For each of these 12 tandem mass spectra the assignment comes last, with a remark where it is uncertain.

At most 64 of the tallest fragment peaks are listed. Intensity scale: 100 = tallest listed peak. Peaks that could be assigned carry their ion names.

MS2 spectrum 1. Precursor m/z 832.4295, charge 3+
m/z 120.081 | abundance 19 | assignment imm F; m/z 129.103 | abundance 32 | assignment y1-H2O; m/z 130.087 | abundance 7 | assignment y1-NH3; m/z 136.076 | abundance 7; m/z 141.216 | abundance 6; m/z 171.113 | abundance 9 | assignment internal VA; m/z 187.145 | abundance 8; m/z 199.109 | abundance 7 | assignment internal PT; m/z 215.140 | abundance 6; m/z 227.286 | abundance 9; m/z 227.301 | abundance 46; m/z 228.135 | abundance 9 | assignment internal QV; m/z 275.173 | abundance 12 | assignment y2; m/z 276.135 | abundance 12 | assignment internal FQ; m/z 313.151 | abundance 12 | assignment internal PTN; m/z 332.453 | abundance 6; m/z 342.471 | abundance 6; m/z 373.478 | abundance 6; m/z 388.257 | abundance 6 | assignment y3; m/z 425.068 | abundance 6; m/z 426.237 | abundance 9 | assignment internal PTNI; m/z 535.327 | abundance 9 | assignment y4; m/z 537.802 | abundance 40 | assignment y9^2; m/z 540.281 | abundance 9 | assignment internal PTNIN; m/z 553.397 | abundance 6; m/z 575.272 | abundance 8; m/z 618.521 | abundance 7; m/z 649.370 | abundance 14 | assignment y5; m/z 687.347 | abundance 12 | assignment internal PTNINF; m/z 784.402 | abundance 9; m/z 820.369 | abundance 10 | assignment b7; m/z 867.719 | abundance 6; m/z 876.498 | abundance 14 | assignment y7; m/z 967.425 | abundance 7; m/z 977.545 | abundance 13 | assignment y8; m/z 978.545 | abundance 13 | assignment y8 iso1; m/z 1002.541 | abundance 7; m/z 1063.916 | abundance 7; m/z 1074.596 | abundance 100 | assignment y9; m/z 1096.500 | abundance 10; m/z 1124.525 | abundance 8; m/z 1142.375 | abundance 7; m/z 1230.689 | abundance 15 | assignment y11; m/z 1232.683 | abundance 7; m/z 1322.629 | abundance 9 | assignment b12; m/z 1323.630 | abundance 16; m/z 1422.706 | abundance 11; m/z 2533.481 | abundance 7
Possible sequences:
* LKDC[Methylthio]LSNFQVAGVPTNINFLQK, 99%
Theoretical neutral mass: 2494.2712 Da | Measured neutral mass: 2494.267 Da

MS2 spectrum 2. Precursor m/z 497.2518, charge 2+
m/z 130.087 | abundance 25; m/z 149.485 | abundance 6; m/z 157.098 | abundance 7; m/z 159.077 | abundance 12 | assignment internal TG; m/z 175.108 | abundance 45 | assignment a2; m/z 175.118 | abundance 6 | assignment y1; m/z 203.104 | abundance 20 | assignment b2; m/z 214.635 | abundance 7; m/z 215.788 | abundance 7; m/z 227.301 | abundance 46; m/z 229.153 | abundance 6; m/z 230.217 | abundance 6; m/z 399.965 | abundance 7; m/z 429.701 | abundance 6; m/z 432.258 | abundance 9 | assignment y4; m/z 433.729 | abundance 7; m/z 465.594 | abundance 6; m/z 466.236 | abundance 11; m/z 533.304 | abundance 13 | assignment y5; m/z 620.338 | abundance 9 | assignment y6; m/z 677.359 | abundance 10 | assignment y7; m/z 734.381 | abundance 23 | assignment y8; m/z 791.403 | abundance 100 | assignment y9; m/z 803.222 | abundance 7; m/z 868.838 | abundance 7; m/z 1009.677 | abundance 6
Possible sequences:
* TTGGGSTGTVR, 99%
Theoretical neutral mass: 992.4887 Da | Measured neutral mass: 992.489 Da

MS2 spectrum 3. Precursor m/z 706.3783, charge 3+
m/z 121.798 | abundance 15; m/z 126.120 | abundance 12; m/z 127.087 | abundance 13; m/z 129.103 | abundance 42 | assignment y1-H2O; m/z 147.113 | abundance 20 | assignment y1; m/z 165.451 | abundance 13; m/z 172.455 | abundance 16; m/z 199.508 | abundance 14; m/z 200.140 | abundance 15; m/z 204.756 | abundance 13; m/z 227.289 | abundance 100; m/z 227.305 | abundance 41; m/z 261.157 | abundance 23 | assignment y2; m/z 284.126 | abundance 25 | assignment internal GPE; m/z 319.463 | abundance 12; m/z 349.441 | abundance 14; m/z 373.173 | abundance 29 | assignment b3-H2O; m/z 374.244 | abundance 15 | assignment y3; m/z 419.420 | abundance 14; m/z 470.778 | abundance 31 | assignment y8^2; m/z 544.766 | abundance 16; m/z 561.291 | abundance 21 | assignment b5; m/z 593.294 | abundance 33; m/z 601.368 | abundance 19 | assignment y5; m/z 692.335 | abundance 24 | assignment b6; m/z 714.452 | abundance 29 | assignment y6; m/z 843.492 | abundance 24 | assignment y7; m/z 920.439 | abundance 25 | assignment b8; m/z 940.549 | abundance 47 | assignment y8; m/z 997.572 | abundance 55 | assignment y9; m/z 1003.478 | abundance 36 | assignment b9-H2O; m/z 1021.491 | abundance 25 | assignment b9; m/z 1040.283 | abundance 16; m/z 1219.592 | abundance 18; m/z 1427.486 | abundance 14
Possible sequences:
* KLC[Methylthio]AVMLDTVGPELQVINK, 99%
Theoretical neutral mass: 2116.1094 Da | Measured neutral mass: 2116.113 Da

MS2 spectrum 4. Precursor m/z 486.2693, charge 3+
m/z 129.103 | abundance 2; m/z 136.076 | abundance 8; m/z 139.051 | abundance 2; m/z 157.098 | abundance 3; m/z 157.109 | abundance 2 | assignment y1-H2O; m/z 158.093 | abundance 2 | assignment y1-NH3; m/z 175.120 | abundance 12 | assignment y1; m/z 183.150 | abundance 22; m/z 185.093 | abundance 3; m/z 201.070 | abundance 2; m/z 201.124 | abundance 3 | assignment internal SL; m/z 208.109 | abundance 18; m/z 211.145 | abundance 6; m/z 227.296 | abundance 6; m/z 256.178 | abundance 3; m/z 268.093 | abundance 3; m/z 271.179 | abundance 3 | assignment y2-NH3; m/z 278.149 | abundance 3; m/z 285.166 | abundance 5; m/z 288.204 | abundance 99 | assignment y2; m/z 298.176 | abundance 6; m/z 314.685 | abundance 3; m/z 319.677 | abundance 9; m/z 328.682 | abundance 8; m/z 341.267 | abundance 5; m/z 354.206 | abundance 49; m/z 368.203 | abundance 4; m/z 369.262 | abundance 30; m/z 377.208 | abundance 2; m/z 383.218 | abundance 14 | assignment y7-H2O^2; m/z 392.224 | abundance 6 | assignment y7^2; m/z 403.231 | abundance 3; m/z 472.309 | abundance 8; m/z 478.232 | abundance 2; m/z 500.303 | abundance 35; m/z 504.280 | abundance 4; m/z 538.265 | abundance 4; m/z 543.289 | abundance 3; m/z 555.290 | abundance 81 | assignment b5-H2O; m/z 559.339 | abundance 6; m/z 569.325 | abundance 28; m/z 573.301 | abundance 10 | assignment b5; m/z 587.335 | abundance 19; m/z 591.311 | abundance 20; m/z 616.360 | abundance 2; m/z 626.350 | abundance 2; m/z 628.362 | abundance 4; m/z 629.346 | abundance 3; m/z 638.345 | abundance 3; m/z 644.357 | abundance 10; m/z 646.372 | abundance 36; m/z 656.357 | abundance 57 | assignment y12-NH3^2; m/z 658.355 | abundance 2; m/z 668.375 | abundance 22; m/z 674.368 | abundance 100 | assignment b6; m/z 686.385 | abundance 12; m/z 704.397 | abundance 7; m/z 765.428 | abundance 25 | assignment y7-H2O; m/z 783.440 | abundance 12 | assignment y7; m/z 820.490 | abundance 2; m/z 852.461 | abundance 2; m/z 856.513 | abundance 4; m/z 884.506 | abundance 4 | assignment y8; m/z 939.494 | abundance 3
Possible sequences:
* QVMTLTHSSLAIR, 25%
* KVFGHVGEVTEVR, 10%
* none of these, 65%
Measured neutral mass: 1455.786 Da

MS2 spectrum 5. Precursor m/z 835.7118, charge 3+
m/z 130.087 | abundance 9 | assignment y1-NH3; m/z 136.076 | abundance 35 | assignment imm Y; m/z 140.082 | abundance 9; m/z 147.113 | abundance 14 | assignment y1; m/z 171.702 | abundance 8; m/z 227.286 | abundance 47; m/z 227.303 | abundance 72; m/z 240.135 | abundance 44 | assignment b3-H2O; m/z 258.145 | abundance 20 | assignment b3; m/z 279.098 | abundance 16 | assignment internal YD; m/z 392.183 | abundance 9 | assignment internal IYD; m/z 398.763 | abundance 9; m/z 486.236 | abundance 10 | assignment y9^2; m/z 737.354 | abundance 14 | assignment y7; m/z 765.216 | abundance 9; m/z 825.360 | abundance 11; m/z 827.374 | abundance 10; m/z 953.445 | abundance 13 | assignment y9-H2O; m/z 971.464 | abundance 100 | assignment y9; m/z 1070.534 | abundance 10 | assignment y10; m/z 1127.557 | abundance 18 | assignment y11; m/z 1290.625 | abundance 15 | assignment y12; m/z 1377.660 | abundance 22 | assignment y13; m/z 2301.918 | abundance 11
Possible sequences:
* GSIYDAGSTFESYGVPHGSSDLMK, 90%
Theoretical neutral mass: 2504.1166 Da | From protein: Tyrosine-protein phosphatase RLPH2 (RLPH2, Q9SR62) | Measured neutral mass: 2504.114 Da

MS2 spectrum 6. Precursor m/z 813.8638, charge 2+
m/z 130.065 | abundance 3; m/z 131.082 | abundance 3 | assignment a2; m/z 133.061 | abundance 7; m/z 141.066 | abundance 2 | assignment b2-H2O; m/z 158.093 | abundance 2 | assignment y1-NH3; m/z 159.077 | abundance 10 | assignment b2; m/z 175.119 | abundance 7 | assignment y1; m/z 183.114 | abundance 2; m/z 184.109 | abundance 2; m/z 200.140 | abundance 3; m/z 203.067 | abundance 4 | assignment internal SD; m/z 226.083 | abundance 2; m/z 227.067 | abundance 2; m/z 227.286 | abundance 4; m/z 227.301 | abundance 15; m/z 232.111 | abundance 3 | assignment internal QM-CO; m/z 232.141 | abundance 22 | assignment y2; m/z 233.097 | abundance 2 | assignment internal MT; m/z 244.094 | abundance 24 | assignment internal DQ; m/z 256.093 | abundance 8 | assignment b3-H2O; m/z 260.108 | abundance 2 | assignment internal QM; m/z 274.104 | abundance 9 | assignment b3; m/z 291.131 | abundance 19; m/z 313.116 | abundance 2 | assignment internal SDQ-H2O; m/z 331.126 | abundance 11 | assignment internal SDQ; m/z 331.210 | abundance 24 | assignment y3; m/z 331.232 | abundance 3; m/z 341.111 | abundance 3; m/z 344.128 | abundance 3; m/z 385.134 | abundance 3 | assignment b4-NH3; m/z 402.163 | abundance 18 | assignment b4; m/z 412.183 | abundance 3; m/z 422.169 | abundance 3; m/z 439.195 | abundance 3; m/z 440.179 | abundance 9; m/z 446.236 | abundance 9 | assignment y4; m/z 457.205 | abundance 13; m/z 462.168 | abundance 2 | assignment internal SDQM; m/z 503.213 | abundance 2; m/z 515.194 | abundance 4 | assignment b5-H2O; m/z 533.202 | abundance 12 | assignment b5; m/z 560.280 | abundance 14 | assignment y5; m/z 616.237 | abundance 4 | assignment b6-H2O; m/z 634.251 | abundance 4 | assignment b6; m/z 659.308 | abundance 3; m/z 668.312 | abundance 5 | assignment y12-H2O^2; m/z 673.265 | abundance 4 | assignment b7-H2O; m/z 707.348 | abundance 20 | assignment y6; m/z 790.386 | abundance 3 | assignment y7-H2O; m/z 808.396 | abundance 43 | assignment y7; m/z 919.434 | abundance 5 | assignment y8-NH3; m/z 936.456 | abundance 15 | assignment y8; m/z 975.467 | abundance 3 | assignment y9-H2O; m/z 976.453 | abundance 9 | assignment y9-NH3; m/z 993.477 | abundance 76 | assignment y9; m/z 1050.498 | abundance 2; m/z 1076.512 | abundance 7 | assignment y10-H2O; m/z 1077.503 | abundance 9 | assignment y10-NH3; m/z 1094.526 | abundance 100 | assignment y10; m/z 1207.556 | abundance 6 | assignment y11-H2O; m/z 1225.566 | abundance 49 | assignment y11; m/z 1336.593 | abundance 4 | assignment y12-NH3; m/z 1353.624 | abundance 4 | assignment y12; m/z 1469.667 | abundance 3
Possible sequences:
* ASDQMTGQTFNDVGR, 99%
Theoretical neutral mass: 1625.7104 Da | Measured neutral mass: 1625.713 Da

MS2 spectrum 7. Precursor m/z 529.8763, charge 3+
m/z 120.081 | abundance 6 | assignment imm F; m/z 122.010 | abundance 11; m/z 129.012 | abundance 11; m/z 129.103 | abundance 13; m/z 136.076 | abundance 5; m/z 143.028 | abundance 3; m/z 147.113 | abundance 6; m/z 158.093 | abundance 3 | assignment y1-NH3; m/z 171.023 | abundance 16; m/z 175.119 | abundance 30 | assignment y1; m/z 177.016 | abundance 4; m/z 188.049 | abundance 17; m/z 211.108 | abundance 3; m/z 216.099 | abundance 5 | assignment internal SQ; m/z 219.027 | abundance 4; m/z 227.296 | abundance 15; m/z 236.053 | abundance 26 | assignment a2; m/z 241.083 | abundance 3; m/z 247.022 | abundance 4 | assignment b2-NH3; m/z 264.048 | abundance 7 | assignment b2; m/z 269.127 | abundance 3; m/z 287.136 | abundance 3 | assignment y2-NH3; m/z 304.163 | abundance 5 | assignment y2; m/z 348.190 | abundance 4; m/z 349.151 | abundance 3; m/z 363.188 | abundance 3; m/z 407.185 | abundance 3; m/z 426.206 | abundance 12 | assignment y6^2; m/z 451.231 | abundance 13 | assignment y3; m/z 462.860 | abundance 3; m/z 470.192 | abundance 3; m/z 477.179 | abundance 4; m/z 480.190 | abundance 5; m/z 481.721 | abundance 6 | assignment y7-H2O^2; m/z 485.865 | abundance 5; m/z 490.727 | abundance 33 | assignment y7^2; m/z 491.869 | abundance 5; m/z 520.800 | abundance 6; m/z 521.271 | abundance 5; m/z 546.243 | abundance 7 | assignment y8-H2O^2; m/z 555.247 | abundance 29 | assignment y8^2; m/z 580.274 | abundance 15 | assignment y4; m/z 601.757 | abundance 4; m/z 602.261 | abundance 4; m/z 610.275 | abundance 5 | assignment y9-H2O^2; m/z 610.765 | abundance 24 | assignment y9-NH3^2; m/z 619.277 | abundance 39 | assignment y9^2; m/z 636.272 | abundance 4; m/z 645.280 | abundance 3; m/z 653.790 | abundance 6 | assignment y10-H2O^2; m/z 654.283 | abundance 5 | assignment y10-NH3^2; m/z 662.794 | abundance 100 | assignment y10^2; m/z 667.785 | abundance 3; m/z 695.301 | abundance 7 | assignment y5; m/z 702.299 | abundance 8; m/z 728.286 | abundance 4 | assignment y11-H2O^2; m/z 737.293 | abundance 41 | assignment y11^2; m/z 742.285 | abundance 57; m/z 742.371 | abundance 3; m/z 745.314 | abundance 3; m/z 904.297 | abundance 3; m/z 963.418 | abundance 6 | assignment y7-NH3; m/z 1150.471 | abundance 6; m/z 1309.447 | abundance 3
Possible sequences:
* NC[Methylthio]SQEERDEFER, 99%
Theoretical neutral mass: 1586.6090 Da | Measured neutral mass: 1586.607 Da

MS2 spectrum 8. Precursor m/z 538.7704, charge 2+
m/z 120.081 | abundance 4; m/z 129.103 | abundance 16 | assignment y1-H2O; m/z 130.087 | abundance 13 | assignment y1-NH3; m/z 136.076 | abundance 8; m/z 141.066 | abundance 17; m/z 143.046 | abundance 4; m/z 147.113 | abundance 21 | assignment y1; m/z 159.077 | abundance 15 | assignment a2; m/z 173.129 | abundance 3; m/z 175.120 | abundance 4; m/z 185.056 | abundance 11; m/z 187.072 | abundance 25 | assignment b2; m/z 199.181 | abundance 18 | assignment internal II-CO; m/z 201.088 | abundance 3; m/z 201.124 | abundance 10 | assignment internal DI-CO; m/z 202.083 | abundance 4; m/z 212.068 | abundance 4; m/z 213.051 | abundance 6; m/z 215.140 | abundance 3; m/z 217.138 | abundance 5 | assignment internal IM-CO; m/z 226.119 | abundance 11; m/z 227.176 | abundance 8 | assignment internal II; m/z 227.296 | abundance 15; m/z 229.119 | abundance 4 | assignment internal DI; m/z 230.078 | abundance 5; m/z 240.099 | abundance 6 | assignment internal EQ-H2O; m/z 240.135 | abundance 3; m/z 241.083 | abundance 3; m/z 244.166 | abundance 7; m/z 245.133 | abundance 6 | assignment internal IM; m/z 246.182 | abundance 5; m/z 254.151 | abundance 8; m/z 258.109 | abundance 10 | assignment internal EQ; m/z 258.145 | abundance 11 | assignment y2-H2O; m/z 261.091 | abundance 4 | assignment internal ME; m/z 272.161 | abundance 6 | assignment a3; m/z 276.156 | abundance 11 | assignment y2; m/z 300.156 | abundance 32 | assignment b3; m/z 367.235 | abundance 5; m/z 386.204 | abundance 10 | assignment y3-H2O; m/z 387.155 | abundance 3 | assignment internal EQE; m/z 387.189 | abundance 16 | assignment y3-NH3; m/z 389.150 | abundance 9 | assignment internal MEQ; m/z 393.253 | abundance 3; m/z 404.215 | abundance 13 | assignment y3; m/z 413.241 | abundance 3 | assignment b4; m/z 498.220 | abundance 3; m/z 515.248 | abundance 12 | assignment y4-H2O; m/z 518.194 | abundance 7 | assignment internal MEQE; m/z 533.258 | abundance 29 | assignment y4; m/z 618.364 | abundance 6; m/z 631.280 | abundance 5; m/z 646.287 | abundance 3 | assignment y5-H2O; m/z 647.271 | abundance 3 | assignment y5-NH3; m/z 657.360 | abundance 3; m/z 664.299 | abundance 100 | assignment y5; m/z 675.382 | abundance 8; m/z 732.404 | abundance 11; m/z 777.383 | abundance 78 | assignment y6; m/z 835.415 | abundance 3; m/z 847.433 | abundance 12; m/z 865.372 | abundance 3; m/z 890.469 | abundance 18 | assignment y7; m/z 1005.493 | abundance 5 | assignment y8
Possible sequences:
* ADIIMEQEK, 99%
Theoretical neutral mass: 1075.5220 Da | Measured neutral mass: 1075.526 Da

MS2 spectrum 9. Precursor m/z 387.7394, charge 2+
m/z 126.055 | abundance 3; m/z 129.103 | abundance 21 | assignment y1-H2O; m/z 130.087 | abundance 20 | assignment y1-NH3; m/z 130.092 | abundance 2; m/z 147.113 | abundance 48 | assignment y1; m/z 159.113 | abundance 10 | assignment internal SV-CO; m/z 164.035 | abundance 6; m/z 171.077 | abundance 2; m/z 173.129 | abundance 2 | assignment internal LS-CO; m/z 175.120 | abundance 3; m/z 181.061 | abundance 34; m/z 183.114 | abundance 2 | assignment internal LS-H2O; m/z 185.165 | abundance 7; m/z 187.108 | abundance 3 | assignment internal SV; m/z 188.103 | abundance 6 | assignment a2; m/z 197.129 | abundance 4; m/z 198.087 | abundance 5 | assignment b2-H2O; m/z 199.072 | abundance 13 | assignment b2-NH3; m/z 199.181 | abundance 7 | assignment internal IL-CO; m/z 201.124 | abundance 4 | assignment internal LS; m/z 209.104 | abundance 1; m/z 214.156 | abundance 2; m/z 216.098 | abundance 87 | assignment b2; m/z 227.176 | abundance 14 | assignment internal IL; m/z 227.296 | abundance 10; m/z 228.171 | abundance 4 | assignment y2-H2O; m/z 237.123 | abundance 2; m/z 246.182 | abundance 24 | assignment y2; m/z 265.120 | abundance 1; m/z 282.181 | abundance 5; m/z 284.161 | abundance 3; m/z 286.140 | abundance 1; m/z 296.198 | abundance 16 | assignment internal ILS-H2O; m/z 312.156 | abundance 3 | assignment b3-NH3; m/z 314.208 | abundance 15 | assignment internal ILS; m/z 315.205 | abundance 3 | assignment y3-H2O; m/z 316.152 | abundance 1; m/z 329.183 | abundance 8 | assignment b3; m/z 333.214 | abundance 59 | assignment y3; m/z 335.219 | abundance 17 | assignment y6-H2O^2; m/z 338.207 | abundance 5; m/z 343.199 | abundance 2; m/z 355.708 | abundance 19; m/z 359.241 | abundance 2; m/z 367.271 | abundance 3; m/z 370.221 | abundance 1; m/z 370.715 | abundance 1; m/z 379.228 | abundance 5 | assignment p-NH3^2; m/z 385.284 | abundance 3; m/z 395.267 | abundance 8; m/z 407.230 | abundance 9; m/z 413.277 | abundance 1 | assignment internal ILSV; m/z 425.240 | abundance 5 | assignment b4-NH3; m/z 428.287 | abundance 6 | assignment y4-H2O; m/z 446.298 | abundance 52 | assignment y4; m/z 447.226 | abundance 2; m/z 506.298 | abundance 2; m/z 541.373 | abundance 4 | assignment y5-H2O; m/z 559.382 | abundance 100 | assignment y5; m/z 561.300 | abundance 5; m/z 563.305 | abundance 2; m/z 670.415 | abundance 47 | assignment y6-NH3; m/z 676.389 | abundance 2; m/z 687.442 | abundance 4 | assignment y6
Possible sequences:
* SQILSVK, 99%
Theoretical neutral mass: 773.4647 Da | Measured neutral mass: 773.464 Da

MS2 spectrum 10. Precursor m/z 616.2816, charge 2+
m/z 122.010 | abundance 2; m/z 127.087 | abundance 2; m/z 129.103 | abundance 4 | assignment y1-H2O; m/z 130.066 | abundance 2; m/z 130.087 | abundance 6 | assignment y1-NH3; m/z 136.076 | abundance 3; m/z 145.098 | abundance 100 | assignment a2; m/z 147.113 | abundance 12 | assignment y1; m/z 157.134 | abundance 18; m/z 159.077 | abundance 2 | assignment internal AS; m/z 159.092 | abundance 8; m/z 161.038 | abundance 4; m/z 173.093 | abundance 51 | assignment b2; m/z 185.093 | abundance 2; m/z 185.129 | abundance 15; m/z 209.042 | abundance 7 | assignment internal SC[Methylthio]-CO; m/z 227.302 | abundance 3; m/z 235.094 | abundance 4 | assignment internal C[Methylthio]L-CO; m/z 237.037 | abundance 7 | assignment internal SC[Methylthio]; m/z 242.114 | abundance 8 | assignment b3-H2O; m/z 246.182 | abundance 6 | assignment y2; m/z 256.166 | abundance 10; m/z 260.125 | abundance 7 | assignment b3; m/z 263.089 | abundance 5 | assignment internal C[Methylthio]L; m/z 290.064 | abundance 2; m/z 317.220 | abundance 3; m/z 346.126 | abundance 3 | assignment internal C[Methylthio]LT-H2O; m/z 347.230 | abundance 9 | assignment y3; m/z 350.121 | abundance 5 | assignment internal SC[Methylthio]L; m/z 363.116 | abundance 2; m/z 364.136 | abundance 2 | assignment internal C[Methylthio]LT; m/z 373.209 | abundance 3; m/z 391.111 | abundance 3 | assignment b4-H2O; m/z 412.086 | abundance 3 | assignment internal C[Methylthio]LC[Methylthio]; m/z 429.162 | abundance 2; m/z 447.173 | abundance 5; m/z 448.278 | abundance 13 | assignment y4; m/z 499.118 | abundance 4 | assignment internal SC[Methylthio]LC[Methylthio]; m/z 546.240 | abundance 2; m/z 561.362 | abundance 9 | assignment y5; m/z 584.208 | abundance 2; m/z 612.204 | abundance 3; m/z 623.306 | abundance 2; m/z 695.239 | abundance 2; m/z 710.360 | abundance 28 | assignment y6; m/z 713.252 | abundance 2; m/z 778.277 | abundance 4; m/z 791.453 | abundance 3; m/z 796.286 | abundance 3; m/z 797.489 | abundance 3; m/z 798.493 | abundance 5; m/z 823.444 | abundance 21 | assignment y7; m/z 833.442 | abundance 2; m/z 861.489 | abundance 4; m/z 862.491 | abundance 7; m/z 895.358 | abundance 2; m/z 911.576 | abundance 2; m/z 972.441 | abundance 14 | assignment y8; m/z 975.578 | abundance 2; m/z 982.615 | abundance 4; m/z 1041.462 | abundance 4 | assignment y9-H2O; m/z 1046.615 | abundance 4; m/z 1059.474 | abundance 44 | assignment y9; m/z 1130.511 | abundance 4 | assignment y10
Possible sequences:
* TASC[Methylthio]LC[Methylthio]LTTVK, 99%
Theoretical neutral mass: 1230.5481 Da | Measured neutral mass: 1230.549 Da

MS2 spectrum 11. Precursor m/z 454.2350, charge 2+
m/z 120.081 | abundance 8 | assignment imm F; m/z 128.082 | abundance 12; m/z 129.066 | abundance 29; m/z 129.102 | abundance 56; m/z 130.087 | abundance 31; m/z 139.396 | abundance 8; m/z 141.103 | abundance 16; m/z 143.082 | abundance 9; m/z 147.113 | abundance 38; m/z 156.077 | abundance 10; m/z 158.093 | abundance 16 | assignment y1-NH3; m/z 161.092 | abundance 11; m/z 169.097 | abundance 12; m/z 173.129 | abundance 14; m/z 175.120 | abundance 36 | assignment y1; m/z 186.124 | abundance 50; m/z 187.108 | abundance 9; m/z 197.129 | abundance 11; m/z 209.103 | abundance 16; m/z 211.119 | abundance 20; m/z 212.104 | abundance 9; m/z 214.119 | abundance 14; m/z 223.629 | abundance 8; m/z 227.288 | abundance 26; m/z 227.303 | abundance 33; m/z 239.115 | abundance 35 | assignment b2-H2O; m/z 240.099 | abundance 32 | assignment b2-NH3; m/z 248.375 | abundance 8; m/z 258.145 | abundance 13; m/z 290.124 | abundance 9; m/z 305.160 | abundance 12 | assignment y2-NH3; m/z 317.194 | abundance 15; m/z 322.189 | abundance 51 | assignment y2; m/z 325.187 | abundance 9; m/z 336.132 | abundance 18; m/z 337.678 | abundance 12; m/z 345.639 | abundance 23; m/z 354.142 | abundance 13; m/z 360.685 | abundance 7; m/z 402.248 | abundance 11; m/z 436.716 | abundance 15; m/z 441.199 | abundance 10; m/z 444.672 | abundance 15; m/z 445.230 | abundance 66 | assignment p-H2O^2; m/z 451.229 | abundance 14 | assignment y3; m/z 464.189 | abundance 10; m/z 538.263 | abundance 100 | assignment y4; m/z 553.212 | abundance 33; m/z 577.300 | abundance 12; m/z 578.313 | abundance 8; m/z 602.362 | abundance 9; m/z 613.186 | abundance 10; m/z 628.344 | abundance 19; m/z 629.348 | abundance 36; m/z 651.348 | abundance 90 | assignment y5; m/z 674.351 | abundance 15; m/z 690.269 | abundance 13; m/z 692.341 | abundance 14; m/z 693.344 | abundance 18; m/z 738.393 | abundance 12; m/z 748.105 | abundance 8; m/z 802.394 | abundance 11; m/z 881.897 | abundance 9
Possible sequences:
* QQISEFR, 98%
Theoretical neutral mass: 906.4559 Da | Measured neutral mass: 906.455 Da

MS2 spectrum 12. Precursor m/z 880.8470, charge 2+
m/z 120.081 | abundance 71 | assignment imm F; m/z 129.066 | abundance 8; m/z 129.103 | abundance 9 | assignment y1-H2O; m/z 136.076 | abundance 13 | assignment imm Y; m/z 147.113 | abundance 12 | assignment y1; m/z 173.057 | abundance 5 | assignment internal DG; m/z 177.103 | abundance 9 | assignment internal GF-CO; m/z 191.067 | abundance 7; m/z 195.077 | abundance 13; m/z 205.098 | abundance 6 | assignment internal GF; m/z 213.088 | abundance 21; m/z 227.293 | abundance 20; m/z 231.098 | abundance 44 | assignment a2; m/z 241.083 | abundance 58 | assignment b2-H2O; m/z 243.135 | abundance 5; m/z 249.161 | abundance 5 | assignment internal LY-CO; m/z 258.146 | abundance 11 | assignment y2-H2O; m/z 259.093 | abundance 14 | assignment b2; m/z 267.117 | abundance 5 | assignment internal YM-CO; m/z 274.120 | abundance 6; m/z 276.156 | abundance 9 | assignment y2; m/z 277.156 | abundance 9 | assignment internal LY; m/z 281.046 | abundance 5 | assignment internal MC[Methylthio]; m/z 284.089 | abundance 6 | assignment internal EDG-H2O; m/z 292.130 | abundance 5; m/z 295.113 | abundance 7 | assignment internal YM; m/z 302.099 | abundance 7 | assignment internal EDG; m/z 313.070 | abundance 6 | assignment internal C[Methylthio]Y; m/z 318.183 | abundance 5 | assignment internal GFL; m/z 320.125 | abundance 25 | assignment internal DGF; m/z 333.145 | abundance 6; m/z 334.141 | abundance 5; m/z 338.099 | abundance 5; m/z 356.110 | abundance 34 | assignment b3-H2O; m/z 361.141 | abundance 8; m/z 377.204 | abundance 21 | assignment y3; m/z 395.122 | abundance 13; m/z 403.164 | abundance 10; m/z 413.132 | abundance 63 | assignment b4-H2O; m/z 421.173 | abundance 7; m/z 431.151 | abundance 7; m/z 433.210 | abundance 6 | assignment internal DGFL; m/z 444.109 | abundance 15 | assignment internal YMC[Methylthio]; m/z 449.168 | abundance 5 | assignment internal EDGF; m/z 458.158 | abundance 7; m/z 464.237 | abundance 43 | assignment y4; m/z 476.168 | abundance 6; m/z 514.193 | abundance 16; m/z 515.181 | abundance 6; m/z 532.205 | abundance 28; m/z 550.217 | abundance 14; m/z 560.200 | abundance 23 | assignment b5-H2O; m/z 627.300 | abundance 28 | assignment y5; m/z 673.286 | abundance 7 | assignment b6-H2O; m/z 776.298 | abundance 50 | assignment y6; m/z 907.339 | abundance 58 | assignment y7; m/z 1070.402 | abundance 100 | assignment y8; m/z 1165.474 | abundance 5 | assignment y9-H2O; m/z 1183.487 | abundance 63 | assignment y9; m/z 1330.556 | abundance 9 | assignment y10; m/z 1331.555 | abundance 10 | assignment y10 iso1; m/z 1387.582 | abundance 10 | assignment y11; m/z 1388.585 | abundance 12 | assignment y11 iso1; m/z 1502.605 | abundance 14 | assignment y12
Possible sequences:
* EEDGFLYMC[Methylthio]YSTEK, 99%
Theoretical neutral mass: 1759.6779 Da | Measured neutral mass: 1759.679 Da

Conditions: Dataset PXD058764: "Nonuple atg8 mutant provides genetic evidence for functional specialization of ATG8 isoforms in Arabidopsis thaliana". Sample from Arabidopsis thaliana. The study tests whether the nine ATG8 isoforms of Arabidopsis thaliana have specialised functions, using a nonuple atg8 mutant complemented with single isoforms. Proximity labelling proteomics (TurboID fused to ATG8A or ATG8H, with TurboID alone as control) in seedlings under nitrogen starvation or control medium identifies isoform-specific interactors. Sample details: strain: Col-0; material: seedlings, 7-day-old; extract: streptavidin pull-down of biotinylated proteins, on-bead trypsin digest. enzyme=trypsin. Spectra were recorded on Orbitrap Exploris 480 using HCD fragmentation.